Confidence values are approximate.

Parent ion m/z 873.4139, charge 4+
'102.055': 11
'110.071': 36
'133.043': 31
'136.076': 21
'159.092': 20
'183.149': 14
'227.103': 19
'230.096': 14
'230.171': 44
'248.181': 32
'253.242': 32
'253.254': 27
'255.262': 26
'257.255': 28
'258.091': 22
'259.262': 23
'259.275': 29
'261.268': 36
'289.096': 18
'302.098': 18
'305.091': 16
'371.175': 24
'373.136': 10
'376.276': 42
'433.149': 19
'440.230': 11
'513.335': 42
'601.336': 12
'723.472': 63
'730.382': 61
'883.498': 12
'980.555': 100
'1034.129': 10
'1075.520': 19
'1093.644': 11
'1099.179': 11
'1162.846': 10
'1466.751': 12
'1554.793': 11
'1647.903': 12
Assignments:
  376.276 y1
  513.335 y2
  723.472 y4
  883.498 y5
  980.555 y6
  1093.644 y7
  305.091 b3
  433.149 b4
  371.175 internal IC(cam)P
  373.136 internal QDE
  102.055 immonium E
  110.071 immonium H
  133.043 immonium C(cam)
  136.076 immonium Y
  159.092 immonium W
  230.171 tag ion
Assignment: SGC(cam)QIC(cam)PIGSYQSLQWQDEC(cam)IPC(cam)PLHK(tmt)
Certainty: fairly high
Mods: carbamidomethylation on C3, carbamidomethylation on C6, carbamidomethylation on C20, carbamidomethylation on C23 and a TMT 6/10/11-plex tag on K27; Molecular formula: C147[13C]4H233N40[15N]O46S4; Calculated monoisotopic mass: 3489.6141 Da; Share of listed intensity explained: 50%; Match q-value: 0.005; Organism: Mytilus galloprovincialis

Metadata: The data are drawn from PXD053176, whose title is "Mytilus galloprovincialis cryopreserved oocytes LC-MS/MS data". The analysed material came from Mytilus galloprovincialis. Experimental condition: material: oocytes; multiplexed conditions: seawater control, DMSO 1.5 M, ethylene glycol 1.5 M, each cryoprotectant with flash freezing or monitored slow freezing; fraction: 4. The proteins had been digested by trypsin. Acquisition was done on LTQ Orbitrap Elite.